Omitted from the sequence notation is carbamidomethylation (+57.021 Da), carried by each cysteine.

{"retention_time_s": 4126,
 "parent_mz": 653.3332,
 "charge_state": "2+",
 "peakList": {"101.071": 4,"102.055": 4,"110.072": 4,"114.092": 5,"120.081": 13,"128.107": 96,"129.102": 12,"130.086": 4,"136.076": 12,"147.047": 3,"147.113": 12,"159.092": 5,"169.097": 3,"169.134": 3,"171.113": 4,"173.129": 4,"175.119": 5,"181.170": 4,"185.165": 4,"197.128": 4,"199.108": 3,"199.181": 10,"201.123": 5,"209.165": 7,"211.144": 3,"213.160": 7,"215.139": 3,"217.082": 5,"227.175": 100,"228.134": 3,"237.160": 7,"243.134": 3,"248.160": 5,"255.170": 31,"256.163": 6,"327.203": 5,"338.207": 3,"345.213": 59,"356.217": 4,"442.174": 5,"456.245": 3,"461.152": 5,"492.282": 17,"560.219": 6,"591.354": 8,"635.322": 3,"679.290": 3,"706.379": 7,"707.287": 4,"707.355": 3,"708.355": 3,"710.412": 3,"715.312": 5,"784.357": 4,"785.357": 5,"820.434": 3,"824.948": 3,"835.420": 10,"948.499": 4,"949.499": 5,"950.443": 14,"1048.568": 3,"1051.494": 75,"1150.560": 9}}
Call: (+42.01)-LVTDEDVFPTK - 0.99
Elemental formula: C59H92N12O21
Error: +1.4 ppm
Bond coverage: 10 of 10
Source protein: MOB kinase activator 2 (MOB2, Q70IA6)
Taxon: Homo sapiens
Observed mass: 1304.652 Da
Residues whose order the peaks leave open: none
Matched peaks: 227.175 [a2]; 128.107 [a1]; 1051.494 [y9]; 345.213 [y3]; 255.170 [b2]; 492.282 [y4]; 950.443 [y8]; 120.081 [imm(F)]; 129.102 [y1-H2O]; 147.113 [y1]; 835.420 [y7]; 1150.560 [y10]; 591.354 [y5]; 237.160 [b2-H2O]; 706.379 [y6]; 248.160 [y2]; 201.123 [VT internal]; 461.152 [TDED internal]; 715.312 [b6]; 327.203 [y3-H2O]; 217.082 [TD internal]; 171.113 [PT-CO internal]; 173.129 [VT-CO internal]; 130.086 [y1-NH3]; 356.217 [b3]; 102.055 [imm(E)]; 199.108 [PT internal]; 338.207 [b3-H2O]

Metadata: Organism(s): Homo sapiens. Recorded for this sample: strain: A549; material: cells; treatment: TNF-alpha; extract: FLAG-TNF receptor complex pull-down, in-gel digestion; method: SILAC labelling; fraction: 7. Peptides were produced with trypsin as the protease. Tandem mass spectra were obtained by HCD.